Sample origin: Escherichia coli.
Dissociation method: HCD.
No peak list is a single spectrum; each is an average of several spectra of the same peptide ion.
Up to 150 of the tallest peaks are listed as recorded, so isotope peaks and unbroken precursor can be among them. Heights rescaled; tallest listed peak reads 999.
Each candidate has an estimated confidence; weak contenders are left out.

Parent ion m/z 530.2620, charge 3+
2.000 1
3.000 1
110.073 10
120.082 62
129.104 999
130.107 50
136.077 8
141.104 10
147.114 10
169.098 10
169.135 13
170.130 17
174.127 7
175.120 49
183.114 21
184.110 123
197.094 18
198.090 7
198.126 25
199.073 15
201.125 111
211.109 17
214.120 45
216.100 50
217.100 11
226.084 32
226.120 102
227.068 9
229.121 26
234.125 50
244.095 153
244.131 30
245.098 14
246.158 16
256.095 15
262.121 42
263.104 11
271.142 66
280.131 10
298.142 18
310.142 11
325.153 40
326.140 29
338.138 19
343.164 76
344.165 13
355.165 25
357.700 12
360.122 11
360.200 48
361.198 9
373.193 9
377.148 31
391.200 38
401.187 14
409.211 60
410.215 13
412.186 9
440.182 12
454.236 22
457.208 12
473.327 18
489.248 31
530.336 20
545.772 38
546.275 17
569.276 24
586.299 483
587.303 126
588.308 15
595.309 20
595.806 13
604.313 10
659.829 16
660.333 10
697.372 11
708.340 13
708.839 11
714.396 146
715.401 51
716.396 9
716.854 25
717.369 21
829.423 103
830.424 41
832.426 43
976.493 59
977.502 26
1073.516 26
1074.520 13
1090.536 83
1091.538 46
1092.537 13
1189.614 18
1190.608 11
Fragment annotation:
175.120: y1 +R
246.158: y2 +A
360.200: y3 +N
489.248: y4 +E
586.299: y5 +P
714.396: y6 +K
357.700: y6(2+)
829.423: y7 +D
976.493: y8 +F
1090.536: y9 +N
545.772: y9(2+)
1189.614: y10 +V
595.309: y10(2+)
659.829: y11(2+) +E
716.854: y12(2+) +N
271.142: b2 +[+57.0215]-VN
569.276: y5-17
697.372: y6-17
1073.516: y9-17
708.340: y12-17(2+)
129.104: a1
201.125: int EV-28
211.109: int EV-18
214.120: int VN
216.100: int NE-28
226.084: int NE-18
229.121: int EV
234.125: int NF-28
244.095: int NE
244.131: int DK
262.121: int NF
263.104: int FD
325.153: int NEV-18
343.164: int NEV
377.148: int NFD
391.200: int FDK
412.186: int PENA
457.208: int NEVN
120.082: imm. F
130.107: a1+i
217.100: int NE-28+i
245.098: int NE+i
344.165: int NEV+i
361.198: y3+i
546.275: y9(2+)+i
587.303: y5+i
588.308: y5+2i
595.806: y10(2+)+i
660.333: y11(2+)+i
708.839: y12-17(2+)+i
715.401: y6+i
716.396: y6+2i
830.424: y7+i
977.502: y8+i
1074.520: y9-17+i
1091.538: y9+i
1092.537: y9+2i
1190.608: y10+i
Peptide: [+57.0215]-VNEVNFDKPENAR (98%)
PTMs: carbamidomethylation on the N-terminus
Bond coverage: 12 of 12
Protein match: Transcription termination factor Rho (rho, P0AG30)
Residues: 116-128
Organism: Escherichia coli